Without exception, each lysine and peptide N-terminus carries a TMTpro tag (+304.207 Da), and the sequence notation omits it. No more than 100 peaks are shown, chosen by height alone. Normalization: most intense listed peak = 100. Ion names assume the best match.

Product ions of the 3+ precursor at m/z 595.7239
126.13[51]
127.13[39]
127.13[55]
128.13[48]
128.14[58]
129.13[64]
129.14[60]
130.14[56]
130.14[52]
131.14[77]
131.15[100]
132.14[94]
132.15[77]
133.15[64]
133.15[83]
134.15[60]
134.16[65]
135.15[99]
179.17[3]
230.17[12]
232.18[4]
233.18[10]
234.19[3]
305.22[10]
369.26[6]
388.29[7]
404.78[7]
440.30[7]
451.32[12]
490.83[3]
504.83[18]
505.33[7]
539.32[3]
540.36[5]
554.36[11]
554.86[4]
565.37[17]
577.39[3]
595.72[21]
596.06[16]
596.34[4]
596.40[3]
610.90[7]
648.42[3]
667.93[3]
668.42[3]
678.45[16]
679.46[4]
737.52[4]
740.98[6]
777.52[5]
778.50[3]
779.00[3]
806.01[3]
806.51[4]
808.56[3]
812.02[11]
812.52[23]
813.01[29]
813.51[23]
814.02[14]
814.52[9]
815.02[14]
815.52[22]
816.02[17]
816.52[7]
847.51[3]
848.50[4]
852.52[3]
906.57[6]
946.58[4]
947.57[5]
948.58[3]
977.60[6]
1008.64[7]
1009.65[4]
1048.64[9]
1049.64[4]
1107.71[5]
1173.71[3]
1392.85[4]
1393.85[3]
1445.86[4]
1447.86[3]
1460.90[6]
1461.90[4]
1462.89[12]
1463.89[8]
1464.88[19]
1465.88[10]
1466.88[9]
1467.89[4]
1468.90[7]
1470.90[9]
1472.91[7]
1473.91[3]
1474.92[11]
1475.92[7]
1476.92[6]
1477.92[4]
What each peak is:
m/z 451.32: y1 +K
m/z 565.37: y2 +N
m/z 678.45: y3 +L
m/z 777.52: y4 +V
m/z 906.57: y5 +E
m/z 977.60: y6 +A
m/z 1048.64: y7 +A
m/z 737.52: b1 +K
m/z 369.26: b1²⁺
m/z 808.56: b2 +A
m/z 404.78: b2²⁺
m/z 440.30: b3²⁺ +A
m/z 1008.64: b4 +E
m/z 504.83: b4²⁺
m/z 1107.71: b5 +V
m/z 554.36: b5²⁺
m/z 610.90: b6²⁺ +L
m/z 667.93: b7²⁺ +N
m/z 595.72: precursor³⁺
m/z 305.22: whole tag
m/z 126.13: reporter ion
m/z 127.13: reporter ion
m/z 127.13: reporter ion
m/z 128.13: reporter ion
m/z 128.14: reporter ion
m/z 129.13: reporter ion
m/z 129.14: reporter ion
m/z 130.14: reporter ion
m/z 130.14: reporter ion
m/z 131.14: reporter ion
m/z 131.15: reporter ion
m/z 132.14: reporter ion
m/z 132.15: reporter ion
m/z 133.15: reporter ion
m/z 133.15: reporter ion
m/z 134.15: reporter ion
m/z 134.16: reporter ion
m/z 135.15: reporter ion
m/z 505.33: b4²⁺ iso1
m/z 554.86: b5²⁺ iso1
m/z 596.06: precursor³⁺ iso1
m/z 596.40: precursor³⁺ iso2
m/z 668.42: b7²⁺ iso1
m/z 679.46: y3 iso1
m/z 1009.65: b4 iso1
m/z 1049.64: y7 iso1
Sequence: KAAEVLNK, 99%
Mods: only the fixed ones
Calculated monoisotopic mass: 1784.1342 Da
Cleavages seen: 7 of 7
Measured neutral mass: 1784.150 Da
Residues the ladder does not order: none

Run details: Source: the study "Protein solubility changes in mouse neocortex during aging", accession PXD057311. Sample source (organism): Mus musculus. Digestion enzyme: trypsin. Acquired on Orbitrap Exploris 480 with HCD.